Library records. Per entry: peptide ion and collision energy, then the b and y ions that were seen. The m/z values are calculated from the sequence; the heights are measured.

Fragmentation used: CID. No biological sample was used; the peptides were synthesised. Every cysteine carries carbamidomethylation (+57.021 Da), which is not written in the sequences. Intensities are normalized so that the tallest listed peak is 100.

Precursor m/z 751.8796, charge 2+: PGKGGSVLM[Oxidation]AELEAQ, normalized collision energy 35
```text
678.845 100 b14++
696.404 53 b8+
1285.646 49 b13+
1043.519 46 b11+
843.439 41 b9+
1156.603 39 b12+
1356.683 37 b14+
583.320 37 b7+
643.326 35 b13++
914.476 29 b10+
578.805 16 b12++
460.240 14 y4+
660.320 14 y6+
920.439 14 y8+
807.355 14 y7+
283.176 13 b3+
703.353 13 y14++
484.251 10 b6+
522.263 10 b11++
589.283 9 y5+
218.114 8 y2+
397.219 6 b5+
347.156 6 y3+
1220.583 5 y12+
457.742 3 b10++
340.198 3 b4+
1019.508 2 y9+
422.223 1 b9++
348.706 1 b8++
1163.561 1 y11+
1106.540 1 y10+
1348.678 1 y13+
1405.699 1 y14+
292.164 1 b7++
```

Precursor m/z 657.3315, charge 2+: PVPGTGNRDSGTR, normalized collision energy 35
```text
894.443 100 b9+
420.220 92 y4+
559.271 75 y11++
608.805 8 y12++
535.247 6 y5+
1117.534 4 y11+
779.416 4 b8+
403.199 3 y7++
452.250 3 b5+
1139.544 2 b12+
197.128 2 b2+
981.475 1 b10+
482.234 1 y9++
333.188 1 y3+
431.710 1 y8++
390.212 1 b8++
276.167 1 y2+
862.413 1 y8+
1020.482 1 y10+
1038.496 1 b11+
963.460 1 y9+
623.315 1 b7+
519.752 1 b11++
570.276 1 b12++
510.745 1 y10++
691.348 1 y6+
491.241 1 b10++
805.391 1 y7+
447.725 1 b9++
509.272 1 b6+
294.181 1 b3+
```

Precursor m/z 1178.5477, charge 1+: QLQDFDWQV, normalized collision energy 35
```text
1061.469 100 b8+
933.410 81 b7+
747.331 31 b6+
937.405 21 y7+
632.304 10 b5+
432.224 8 y3+
694.320 8 y5+
809.346 7 y6+
485.235 2 b4+
547.251 2 y4+
370.208 1 b3+
```